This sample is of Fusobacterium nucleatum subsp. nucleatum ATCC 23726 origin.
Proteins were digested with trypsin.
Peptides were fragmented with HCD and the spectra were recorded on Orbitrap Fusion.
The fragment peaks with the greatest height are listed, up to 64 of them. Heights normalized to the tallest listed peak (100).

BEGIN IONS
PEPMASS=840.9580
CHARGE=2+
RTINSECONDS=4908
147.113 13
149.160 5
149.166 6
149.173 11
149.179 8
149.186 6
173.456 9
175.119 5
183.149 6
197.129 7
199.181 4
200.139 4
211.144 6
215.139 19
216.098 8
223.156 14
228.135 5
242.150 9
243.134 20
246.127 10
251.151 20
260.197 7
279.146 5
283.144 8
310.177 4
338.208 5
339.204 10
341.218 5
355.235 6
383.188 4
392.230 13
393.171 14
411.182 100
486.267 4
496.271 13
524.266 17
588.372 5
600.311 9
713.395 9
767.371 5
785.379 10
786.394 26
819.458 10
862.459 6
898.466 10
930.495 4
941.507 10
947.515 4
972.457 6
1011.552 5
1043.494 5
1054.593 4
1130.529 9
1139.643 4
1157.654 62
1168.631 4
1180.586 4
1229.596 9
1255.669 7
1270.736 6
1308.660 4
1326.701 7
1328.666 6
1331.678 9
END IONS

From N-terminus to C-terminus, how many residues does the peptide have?
It contains 15 residues.

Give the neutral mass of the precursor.
Neutral mass: 1679.901 Da; formula: (m/z − 1.00728) × 2.

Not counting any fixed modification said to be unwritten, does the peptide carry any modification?
Yes, specifically carbamidomethylation on C1.

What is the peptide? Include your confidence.
C(+57.02)LHLPLQSGSSQILK, confident, 99%

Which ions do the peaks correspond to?
147.113 is y1, 183.149 is int LP-CO, 211.144 is int LP, 216.098 is int QS, 223.156 is int LH-CO, 242.150 is int LQ, 246.127 is a2, 251.151 is int LH, 260.197 is y2, 339.204 is int PLQ, 355.235 is int QIL, 383.188 is a3, 393.171 is b3-H2O, 411.182 is b3, 496.271 is a4, 524.266 is b4, 588.372 is y5, 819.458 is y8, 862.459 is b7, 930.495 is y9-NH3, 947.515 is y9, 1139.643 is y11-H2O, 1157.654 is y11, 1180.586 is b11, 1270.736 is y12
Probably mixed in: ELIASNLVEIGGHTTK (2+), giving 243.134 is b2, 486.267 is y4, 600.311 is y6, 713.395 is y7, 941.507 is y9, 1054.593 is y10, 1168.631 is y11, 1255.669 is y12, 1326.701 is y13